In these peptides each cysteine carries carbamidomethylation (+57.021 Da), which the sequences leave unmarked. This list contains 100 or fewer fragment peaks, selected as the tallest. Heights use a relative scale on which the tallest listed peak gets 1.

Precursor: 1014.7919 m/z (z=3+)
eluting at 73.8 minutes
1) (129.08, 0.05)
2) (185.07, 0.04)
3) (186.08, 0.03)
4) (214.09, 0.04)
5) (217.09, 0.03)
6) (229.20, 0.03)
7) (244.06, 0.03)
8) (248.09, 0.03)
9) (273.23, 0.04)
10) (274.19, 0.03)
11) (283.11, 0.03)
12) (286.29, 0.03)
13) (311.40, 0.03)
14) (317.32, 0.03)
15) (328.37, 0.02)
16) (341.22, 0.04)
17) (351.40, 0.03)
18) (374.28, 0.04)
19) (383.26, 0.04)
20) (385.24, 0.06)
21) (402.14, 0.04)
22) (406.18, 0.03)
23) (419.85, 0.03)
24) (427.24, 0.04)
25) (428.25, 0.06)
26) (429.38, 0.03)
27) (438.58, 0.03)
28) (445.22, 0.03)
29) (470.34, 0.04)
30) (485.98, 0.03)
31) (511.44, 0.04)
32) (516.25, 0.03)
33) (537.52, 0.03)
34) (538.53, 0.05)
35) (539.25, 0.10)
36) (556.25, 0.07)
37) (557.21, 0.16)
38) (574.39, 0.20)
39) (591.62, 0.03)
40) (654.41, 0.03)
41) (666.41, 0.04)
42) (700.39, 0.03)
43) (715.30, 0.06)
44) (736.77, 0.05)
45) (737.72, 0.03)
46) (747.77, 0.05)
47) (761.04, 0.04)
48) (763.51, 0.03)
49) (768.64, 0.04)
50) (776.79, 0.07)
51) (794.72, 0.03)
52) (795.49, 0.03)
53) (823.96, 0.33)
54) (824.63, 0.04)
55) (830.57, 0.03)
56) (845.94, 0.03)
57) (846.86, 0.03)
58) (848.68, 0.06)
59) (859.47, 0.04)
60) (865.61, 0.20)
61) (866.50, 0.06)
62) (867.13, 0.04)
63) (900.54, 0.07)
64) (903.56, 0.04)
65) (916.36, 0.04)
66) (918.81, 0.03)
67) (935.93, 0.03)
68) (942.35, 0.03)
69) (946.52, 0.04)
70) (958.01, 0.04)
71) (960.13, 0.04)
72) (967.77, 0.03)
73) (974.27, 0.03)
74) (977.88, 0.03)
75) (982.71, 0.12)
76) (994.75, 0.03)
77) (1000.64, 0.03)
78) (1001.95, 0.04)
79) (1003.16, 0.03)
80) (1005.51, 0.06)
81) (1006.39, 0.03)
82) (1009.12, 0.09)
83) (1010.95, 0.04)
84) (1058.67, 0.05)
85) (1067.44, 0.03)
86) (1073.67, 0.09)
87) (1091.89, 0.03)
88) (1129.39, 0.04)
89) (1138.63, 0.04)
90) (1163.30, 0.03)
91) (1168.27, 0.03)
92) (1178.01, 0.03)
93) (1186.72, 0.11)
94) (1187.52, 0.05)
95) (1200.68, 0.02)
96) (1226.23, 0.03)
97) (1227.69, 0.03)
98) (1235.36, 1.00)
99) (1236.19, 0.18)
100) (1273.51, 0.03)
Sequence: GDTGNEPPENLSDEAGKAAMNTYFSEGLK
Probability correct: 90%
Modified residues: none
Elemental formula: C128H196N34O50S
Cleavages seen: 5 of 28
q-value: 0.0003
Order not fixed by the main ion series: G1-N5, P8-E9, N10-E26, G27-K29
Assignments:
y3: 317.32
y20++: 1073.67
y22++: 1186.72
y23++: 1235.36
y23+++: 823.96
b5: 445.22
b6: 574.39
b6-NH3: 557.21
precursor-H2O+++: 1009.12

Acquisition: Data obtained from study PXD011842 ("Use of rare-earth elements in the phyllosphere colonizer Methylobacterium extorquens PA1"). In terms of species, the sample is from Methylorubrum extorquens PA1. Sample details: strain: PA1; material: bacterial cells. The sample was digested using trypsin. Acquisition: HCD on Orbitrap Fusion. Fragment tolerance: 0.5 m/z.